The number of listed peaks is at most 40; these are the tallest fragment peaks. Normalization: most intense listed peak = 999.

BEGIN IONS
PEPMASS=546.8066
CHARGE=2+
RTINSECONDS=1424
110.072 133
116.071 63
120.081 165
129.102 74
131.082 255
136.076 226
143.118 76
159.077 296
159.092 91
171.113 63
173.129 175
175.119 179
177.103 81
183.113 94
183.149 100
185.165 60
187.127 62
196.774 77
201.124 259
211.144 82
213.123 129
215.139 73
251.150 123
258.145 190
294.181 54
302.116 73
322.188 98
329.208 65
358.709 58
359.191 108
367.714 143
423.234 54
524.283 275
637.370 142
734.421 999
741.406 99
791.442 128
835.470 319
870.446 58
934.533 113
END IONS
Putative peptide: SAVTPLTFTR
How sure: 99%
Lower-ranked matches: n/a
Mods: none; Elemental formula: C49H81N13O15; Error: +1.0 ppm; Explained intensity: 71%; Source protein: Matrix metalloproteinase-9 (MMP9, P14780); Location: 149-158; Taxon: Homo sapiens; Precursor neutral mass: 1091.599 Da; Order not shown by the fragments: S1-A2, F8-T9
Ions assigned: y6 at 734.421 | y7 at 835.470 | b2 at 159.077 | y4 at 524.283 | internal VT at 201.124 | a2 at 131.082 | b3 at 258.145 | y1 at 175.119 | internal VT-CO at 173.129 | F immonium at 120.081 | y6(2+) at 367.714 | y5 at 637.370 | y8 at 934.533 | b4 at 359.191 | internal PL-CO at 183.149 | internal VT-H2O at 183.113 | internal PL at 211.144 | internal AV-CO at 143.118 | internal LT at 215.139 | internal AV at 171.113 | y6-H2O(2+) at 358.709 | y3 at 423.234

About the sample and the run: The sample comes from Homo sapiens. Sputum solubilised with DTT in PBS, centrifuged; RapiGest, iodoacetamide alkylation, trypsin digestion, Evotip C18 desalting; label-free nano-LC-MS/MS on Q Exactive HF, 35 min gradient, data-dependent top-16 HCD, positive mode. The sample: material: sputum. Digestion was done with trypsin. These spectra were measured on Q Exactive HF.